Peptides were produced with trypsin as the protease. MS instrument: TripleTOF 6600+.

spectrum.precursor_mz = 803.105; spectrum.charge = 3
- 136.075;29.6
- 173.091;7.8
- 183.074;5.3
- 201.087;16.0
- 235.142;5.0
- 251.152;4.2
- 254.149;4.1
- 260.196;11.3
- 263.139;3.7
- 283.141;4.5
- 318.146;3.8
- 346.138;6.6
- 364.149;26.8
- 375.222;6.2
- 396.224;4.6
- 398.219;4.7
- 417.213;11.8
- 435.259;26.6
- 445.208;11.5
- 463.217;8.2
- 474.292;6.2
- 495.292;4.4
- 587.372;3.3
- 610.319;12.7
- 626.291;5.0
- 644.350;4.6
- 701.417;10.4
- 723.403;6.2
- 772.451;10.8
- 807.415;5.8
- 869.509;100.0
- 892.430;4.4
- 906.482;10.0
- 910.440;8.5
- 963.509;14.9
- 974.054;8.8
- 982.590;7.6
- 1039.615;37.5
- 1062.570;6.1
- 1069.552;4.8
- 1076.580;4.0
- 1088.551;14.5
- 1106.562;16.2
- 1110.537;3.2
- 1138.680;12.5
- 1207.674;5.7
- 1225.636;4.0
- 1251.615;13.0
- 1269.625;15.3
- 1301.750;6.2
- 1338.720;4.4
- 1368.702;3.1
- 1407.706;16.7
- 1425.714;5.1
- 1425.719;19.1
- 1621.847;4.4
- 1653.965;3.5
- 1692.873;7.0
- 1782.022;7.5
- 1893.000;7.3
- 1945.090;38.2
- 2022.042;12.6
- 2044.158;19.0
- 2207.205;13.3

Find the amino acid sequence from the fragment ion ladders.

The 3+ precursor at m/z 803.105 corresponds to a neutral mass of 2406.293 Da.

Beginning at water plus a proton (19.018), read the y ions from the C-terminus:
y2 260.196: +241.178 = a gap (could be K + L/I, in either order)
y3 375.222: +115.026 = D
y4 474.292: +99.070 = V
y5 587.372: +113.080 = L/I
y6 701.417: +114.045 = N
y7 772.451: +71.034 = A
y8 869.509: +97.058 = P
y9 982.590: +113.081 = L/I
y10 1039.615: +57.025 = G
y11 1138.680: +99.065 = V
y12 1301.750: +163.070 = Y
y? 1653.965: +352.215 = an unresolved gap
y? 1782.022: +128.057 = Q
y? 1945.090: +163.068 = Y
y? 2044.158: +99.068 = V
y? 2207.205: +163.047 = Y
Gap between the last y ion and the whole peptide (MH+): 200.10 = a gap (could be A + E, in either order)

The b series is read from the N-terminus and starts from a proton (1.007):
b2 201.087: +200.080 = a gap (could be A + E, in either order)
b3 364.149: +163.062 = Y
b4 463.217: +99.068 = V
b? 910.440: +447.223 = an unresolved gap
b? 1106.562: +196.122 = a gap (could be P + V, in either order)
b? 1269.625: +163.063 = Y
b? 1368.702: +99.077 = V
b? 1425.714: +57.012 = G

From b 910.440, y 1653.965 and the neutral mass: 156.10 = R

Putting the steps together: <gap 200.080>YVYQR<gap 196.122>YVGLPANLVD<gap 241.178>. This is not a full sequence. Mass does not tell L from I, so L stands for either.

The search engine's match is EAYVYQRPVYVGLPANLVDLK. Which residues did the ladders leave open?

The gap of 200.080 is EA, calculated 200.080.
The gap of 196.122 is PV, calculated 196.121.
The gap of 241.178 is LK, calculated 241.179.
Total: 2406.295 Da calculated, 2406.293 Da from the precursor.

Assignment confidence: 0.99
Assignments: 136.08: imm Y; 173.09: a2; 183.07: b2-H2O; 201.09: b2; 235.14: int. YV-CO; 260.20: y2; 263.14: int. YV; 283.14: int. PAN; 346.14: b3-H2O; 364.15: b3; 375.22: y3; 396.22: int. LPAN; 435.26: y8²⁺; 445.21: b4-H2O; 463.22: b4; 474.29: y4; 495.29: int. PANLV; 587.37: y5; 610.32: int. PANLVD; 701.42: y6; 772.45: y7; 869.51: y8; 892.43: b7-H2O; 910.44: b7; 982.59: y9; 1039.62: y10; 1088.55: b9-H2O; 1106.56: b9; 1138.68: y11; 1251.62: b10-H2O; 1269.63: b10; 1301.75: y12; 1368.70: b11; 1407.71: b12-H2O; 1425.71: b12; 1653.97: y15; 1782.02: y16; 1945.09: y17; 2044.16: y18; 2207.21: y19